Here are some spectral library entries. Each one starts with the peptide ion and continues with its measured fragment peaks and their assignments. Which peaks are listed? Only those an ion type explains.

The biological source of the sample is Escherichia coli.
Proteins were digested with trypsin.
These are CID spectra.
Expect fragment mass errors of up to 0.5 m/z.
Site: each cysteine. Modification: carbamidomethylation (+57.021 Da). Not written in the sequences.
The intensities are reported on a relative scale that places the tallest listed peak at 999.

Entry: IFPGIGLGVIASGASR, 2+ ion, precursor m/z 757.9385
477.16   76 (y5) | 500.20   86 (a5) | 528.27   90 (b5) |
530.12   95 (y6-H2O) | 548.09   91 (y6) | 627.70   999 (y14²⁺) |
643.15   99 (y7-H2O) | 661.27   81 (y7) | 698.31   143 (b7) |
699.20   72 (b7 13C) | 737.27   94 (b8-H2O) | 748.72   348 (precursor-H2O²⁺) |
817.30   136 (y9) | 818.42   49 (y9 13C) | 854.32   67 (b9) |
967.46   64 (b10) | 987.34   113 (y11) | 1038.54   75 (b11)
ID confidence: 0.99

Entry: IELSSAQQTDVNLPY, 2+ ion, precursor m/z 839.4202
279.11   371 (y2) | 392.23   45 (y3) | 506.17   60 (y4) |
601.20   63 (b6) | 711.26   60 (b7-H2O) | 720.16   78 (y6) |
804.24   165 (y7-NH3) | 821.26   811 (y7) | 822.25   197 (y7 13C) |
830.24   271 (precursor-H2O²⁺) | 857.40   73 (b8) | 949.37   135 (y8) |
958.35   94 (b9) | 1073.32   46 (b10) | 1077.45   46 (y9) |
1172.39   124 (b11) | 1269.58   44 (b12-NH3) | 1286.47   52 (b12) |
1381.54   87 (b13-H2O) | 1382.48   97 (b13-NH3) | 1383.56   55 (b13-NH3 13C) |
1399.58   999 (b13) | 1400.54   362 (b13 13C)
ID confidence: 0.99